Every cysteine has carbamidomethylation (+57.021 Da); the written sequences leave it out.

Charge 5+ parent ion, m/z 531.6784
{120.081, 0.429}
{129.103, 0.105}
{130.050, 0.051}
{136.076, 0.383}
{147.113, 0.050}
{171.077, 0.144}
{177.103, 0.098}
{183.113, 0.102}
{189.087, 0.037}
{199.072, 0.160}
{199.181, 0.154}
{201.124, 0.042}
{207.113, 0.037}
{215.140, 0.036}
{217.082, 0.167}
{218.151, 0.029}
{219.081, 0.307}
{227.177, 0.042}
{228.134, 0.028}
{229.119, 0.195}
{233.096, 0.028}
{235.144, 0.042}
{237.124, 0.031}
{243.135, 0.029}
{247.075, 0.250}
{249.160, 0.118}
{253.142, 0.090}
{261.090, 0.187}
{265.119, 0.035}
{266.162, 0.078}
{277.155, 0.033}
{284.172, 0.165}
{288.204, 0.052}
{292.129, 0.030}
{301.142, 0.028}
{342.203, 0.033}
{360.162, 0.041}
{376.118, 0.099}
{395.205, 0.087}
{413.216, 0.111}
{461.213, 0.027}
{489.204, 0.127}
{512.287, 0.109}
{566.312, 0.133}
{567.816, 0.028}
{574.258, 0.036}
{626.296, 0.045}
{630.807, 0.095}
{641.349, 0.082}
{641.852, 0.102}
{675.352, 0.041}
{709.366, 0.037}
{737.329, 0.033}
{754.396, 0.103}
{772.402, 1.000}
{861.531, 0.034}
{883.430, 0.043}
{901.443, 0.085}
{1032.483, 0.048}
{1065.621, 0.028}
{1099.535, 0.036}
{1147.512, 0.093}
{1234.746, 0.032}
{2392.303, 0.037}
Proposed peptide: KKLNTYIGFSEILDMEPYVEHK
Probability correct: 99%
Modifications: none
Matched intensity: 85%
Bond coverage: 14 of 21
From protein: Ubiquitin carboxyl-terminal hydrolase 48 (USP48, Q86UV5)
Species: Homo sapiens
Precursor neutral mass: 2653.356 Da
Residues whose order the peaks leave open: L3-I7, G8-F9, S10-E11
Assigned peaks: 772.402 -> y6 | 120.081 -> Imm-F | 136.076 -> Imm-Y | 219.081 -> int DM-CO | 247.075 -> int DM | 229.119 -> int LD | 261.090 -> int ME | 217.082 -> int SE | 284.172 -> y2 | 199.072 -> int SE-H2O | 199.181 -> int IL-CO | 489.204 -> int LDME | 249.160 -> int YI-CO | 413.216 -> y3 | 512.287 -> y4 | 129.103 -> b2^2 | 754.396 -> y6-H2O | 641.852 -> b11^2+i | 376.118 -> int DME | 630.807 -> y10^2 | 1147.512 -> y9 | 395.205 -> y3-H2O | 901.443 -> y7 | 641.349 -> b11^2 | 266.162 -> y2-H2O | 147.113 -> y1 | 1032.483 -> y8 | 626.296 -> int PYVEH | 883.430 -> y7-H2O | 227.177 -> int IL | 201.124 -> int LD-CO | 675.352 -> y5 | 360.162 -> int LDM | 207.113 -> y3^2 | 189.087 -> int SE-CO | 574.258 -> y9^2 | 215.140 -> int EI-CO | 265.119 -> int TY | 861.531 -> b7 | 342.203 -> int ILD | 277.155 -> int YI | 237.124 -> int TY-CO | 292.129 -> int GFS | 243.135 -> int EI | 567.816 -> b10-H2O^2 | 1065.621 -> b9 | 228.134 -> int LN | 233.096 -> int ME-CO

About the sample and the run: Organism(s): Homo sapiens. Proteins were proteolysed with trypsin. Fragmentation was done with HCD.